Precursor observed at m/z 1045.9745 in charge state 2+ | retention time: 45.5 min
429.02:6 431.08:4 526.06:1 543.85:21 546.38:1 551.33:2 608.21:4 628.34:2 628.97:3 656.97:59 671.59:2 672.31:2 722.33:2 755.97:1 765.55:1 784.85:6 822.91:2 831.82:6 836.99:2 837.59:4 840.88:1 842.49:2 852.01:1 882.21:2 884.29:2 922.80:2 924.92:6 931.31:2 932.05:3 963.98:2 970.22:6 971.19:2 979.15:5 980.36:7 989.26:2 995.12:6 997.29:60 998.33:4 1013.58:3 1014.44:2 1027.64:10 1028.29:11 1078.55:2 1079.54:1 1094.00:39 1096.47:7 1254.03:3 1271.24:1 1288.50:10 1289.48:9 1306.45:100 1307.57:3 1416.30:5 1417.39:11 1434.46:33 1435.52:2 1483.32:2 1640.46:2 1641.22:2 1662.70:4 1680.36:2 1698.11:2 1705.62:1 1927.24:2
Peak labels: 429.02 -> b4+, 543.85 -> b5+, 608.21 -> y6+, 628.97 -> a6+, 656.97 -> b6+, 722.33 -> y7+, 831.82 -> y15++, 836.99 -> y8+, 932.05 -> y17++, 979.15 -> y9-H2O+, 995.12 -> b9+, 997.29 -> y9+, 998.33 -> y9+ 13C, 1096.47 -> y10+, 1288.50 -> y12-H2O+, 1289.48 -> y12-H2O+ 13C, 1306.45 -> y12+, 1307.57 -> y12+ 13C, 1417.39 -> y13-NH3+, 1434.46 -> y13+, 1435.52 -> y13+ 13C, 1662.70 -> y15+
Peptide candidates:
- (ac)-ADAEDIQPLVC(cam)DNGTGM(ox)VK	secure, 99%
Modified residues: acetylation on the N-terminus, carbamidomethylation on C11 and oxidation on M17
Elemental formula: C85H139N23O34S2
Matched intensity: 70%
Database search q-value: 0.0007
Observed mass: 2089.934 Da
Stretches of unproven order: A1-D2, A3-E4, P8-L9, G14-K19

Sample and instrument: The analysed material came from Oryza sativa. The digesting enzyme was trypsin. The mass spectrometer used was LTQ Orbitrap, with CID as the fragmentation method. Low-resolution MS/MS; allow 0.5 m/z on fragment masses.